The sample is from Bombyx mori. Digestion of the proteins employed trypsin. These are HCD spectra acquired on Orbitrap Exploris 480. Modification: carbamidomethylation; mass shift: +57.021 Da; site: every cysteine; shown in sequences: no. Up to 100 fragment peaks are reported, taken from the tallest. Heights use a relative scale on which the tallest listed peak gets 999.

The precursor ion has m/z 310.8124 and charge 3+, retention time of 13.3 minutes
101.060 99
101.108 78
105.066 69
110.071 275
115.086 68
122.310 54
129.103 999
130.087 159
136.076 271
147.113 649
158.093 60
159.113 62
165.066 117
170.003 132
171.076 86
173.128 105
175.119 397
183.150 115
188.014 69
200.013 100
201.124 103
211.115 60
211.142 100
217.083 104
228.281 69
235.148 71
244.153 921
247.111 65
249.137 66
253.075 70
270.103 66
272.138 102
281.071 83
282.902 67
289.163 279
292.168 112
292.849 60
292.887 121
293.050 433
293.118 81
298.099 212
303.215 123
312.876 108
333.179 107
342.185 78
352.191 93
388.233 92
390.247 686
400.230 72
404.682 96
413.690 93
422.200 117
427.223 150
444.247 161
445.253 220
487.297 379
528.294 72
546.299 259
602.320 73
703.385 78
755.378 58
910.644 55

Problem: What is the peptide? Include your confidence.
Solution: SCHTGVNR (99%)

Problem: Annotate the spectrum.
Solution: 175.119: y1 +R, 289.163: y2 +N, 388.233: y3 +V, 445.253: y4 +G, 546.299: y5 +T, 342.185: y6++ +H, 422.200: y7++ +C, 158.093: y1-NH3, 272.138: y2-NH3, 528.294: y5-H2O, 333.179: y6-H2O++, 413.690: y7-NH3++, 110.071: imm. H

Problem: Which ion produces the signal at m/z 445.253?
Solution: The identity of the m/z 445.253 peak is y4: the last 4 residues (GVNR), charge 1+.